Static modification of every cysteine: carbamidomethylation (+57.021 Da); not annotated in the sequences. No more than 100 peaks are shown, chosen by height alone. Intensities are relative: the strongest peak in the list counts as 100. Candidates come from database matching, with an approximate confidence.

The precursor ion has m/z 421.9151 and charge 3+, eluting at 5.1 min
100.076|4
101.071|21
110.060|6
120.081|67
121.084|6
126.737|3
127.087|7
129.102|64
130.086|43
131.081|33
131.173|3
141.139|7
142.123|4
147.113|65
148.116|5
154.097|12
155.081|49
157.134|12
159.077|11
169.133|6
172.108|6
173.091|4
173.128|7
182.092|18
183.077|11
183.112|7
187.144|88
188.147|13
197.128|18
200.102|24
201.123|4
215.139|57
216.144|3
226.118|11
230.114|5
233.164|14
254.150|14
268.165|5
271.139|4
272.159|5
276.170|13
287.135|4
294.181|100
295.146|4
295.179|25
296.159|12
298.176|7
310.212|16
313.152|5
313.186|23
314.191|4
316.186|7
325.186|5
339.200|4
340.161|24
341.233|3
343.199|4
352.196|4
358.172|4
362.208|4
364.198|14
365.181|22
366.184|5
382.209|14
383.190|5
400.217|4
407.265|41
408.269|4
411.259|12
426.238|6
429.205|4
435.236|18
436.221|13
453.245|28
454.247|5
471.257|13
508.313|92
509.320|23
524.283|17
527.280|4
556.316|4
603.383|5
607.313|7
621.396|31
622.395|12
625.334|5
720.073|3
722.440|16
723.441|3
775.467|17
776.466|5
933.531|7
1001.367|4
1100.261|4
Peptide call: QALSAATLTLFK
ID confidence: 99%
Other possibilities: nothing close
Elemental formula: C58H98N14O17
Calculated monoisotopic mass: 1262.7234 Da
Error: +0.0 ppm
Share of listed intensity explained: 81%
Backbone bonds with an ion: 10 of 11
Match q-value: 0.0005
From protein: UPF0174 protein HP_1588 (HP_1588, O26107)
Species: Helicobacter pylori
Neutral mass: 1262.723 Da
Order not fixed by the main ion series: Q1-A2
Annotated peaks: y(2) = 294.181 | y(4) = 508.313 | internal TL-CO = 187.144 | imm(F) = 120.081 | y(1) = 147.113 | y(1)-H2O = 129.102 | internal TL = 215.139 | internal AT-H2O = 155.081 | y(1)-NH3 = 130.086 | y(3) = 407.265 | internal SA-CO = 131.081 | y(5) = 621.396 | b(5)-H2O = 453.245 | b(3)-H2O = 295.179 | b(2) = 200.102 | b(3) = 313.186 | y(4) isotope = 509.320 | a(1) = 101.071 | internal TL-H2O = 197.128 | b(2)-H2O = 182.092 | b(6)-H2O = 524.283 | y(7)-H2O = 775.467 | y(6) = 722.440 | internal ALS-H2O = 254.150 | b(4)-H2O = 382.209 | y(2)-H2O = 276.170 | b(5) = 471.257 | internal TL-CO isotope = 188.147 | b(3)-NH3 = 296.159 | y(5) isotope = 622.395 | b(2)-NH3 = 183.077 | internal SA = 159.077 | internal LS-CO = 173.128 | internal TLT-H2O = 298.176 | internal TLT = 316.186 | y(9)-H2O = 933.531 | internal LS-H2O = 183.112 | imm(F) isotope = 121.084 | a(2) = 172.108 | internal ALS = 272.159 | b(5)-H2O isotope = 454.247 | b(7)-H2O = 625.334 | y(5)-H2O = 603.383 | y(1) isotope = 148.116 | internal SAA = 230.114 | b(4)-NH3 = 383.190 | y(7)-H2O isotope = 776.466 | y(3) isotope = 408.269 | internal ALSA = 343.199 | b(4) = 400.217 | internal LS = 201.123 | internal TLF = 362.208 | b(3) isotope = 314.191 | internal AT = 173.091 | y(6) isotope = 723.441 | internal TL isotope = 216.144

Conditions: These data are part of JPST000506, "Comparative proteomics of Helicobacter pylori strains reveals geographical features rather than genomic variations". Sample details: organism: Helicobacter pylori. Proteins were digested with trypsin.